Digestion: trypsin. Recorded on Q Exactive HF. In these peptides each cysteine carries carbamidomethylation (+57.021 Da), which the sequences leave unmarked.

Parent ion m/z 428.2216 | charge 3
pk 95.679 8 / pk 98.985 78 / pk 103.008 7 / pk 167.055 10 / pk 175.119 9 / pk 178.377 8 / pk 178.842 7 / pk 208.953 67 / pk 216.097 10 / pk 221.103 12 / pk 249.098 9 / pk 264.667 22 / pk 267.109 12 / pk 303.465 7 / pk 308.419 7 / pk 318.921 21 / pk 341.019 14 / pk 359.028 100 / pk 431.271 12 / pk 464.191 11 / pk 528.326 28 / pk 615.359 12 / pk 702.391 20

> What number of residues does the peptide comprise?
Peptide length = 11 residues.

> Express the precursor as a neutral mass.
1281.643 Da; that is (m/z − 1.00728) times 3.

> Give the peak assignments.
175.119 is y1 +R | 431.271 is y3 +QK | 528.326 is y4 +P | 264.667 is y4^2+ | 615.359 is y5 +S | 702.391 is y6 +S | 267.109 is b2 +EH | 249.098 is b2-H2O | 464.191 is b4-H2O

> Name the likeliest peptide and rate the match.
EHTNVSSPQKR, very high

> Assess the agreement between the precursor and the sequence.
Calculated m/z: 428.2215; error: +0.3 ppm.

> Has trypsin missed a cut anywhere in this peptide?
1: after K10.

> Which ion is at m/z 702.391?
It is y6 at m/z 702.391: the last 6 residues (SSPQKR), charge 1+.